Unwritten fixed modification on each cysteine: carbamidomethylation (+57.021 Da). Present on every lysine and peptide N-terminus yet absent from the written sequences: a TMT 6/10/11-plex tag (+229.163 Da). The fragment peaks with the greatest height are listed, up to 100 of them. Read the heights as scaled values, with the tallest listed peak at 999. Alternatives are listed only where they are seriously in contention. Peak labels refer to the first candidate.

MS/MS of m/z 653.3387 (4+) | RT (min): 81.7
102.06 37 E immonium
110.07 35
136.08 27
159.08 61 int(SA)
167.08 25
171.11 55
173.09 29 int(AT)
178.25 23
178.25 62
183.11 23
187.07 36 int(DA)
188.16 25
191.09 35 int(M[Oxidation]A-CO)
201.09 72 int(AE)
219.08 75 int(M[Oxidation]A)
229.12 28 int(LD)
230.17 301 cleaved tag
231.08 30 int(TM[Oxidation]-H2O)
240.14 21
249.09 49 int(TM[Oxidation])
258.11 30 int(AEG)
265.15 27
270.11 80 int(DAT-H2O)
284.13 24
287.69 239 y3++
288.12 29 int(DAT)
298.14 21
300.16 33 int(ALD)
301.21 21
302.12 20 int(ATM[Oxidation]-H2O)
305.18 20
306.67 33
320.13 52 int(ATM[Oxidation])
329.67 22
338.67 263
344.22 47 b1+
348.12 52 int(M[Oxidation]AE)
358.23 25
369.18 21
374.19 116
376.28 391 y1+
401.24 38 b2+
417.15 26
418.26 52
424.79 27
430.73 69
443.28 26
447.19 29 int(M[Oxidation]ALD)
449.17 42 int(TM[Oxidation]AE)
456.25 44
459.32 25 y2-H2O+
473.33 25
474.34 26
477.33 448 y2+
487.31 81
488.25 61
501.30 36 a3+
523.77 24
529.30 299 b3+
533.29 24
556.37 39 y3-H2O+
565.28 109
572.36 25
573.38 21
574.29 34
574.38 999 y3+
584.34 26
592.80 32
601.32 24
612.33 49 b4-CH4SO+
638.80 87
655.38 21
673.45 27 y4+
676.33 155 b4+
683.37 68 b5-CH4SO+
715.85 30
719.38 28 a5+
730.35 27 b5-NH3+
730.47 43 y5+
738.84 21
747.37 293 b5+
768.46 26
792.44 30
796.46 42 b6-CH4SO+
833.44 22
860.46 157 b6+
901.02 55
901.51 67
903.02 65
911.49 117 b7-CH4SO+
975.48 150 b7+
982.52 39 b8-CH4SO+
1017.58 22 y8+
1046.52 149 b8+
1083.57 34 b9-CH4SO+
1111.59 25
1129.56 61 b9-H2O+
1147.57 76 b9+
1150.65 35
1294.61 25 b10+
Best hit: NGQM[Oxidation]ALDATM[Oxidation]AEVSAEGVPTK
Certainty: very strong
Formula: C103[13C]8H186N26[15N]2O39S2; Mass error: +6.7 ppm; Protein: UspA domain protein (Dhaf_0384, B8G1S8); Location: 64-84; Species: Desulfitobacterium hafniense; Precursor neutral mass: 2609.326 Da; Order not shown by the fragments: A11-V13, S14-E16

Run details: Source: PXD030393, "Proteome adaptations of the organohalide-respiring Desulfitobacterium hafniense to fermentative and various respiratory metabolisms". Sample origin: Desulfitobacterium hafniense DCB-2. Cleavage enzyme: trypsin. The spectra come from Orbitrap Fusion Lumos, and fragmentation was by HCD.